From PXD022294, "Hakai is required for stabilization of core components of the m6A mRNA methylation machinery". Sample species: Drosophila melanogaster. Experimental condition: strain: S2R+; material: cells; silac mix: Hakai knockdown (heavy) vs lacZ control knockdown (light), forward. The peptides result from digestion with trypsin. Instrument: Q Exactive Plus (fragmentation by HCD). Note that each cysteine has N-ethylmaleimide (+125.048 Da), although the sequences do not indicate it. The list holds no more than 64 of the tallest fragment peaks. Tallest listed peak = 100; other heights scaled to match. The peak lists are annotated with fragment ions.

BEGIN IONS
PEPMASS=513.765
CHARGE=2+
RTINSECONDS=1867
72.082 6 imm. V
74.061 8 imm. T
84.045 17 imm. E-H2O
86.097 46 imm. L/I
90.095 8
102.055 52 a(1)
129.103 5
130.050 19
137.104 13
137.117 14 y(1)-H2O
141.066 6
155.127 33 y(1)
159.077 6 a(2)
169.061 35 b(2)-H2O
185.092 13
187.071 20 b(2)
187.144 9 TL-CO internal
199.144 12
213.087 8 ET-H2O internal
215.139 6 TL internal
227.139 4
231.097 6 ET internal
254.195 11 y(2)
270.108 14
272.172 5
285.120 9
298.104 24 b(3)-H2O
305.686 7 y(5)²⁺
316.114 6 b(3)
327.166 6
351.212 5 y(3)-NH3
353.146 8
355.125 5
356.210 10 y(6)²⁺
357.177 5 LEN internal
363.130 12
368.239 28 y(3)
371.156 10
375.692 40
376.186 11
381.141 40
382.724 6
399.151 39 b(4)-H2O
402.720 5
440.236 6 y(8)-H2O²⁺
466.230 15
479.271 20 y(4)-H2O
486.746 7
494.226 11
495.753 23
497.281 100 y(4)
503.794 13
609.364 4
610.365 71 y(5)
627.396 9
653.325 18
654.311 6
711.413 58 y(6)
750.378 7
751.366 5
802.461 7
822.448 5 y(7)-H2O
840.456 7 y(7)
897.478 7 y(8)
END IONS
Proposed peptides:
  EGETLENVK[Label:13C(6)15N(2)] [very strong, 99%]
Modified residues: a heavy SILAC label on K9; Backbone bonds with an ion: 8 of 8; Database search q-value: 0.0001; Measured neutral mass: 1025.515 Da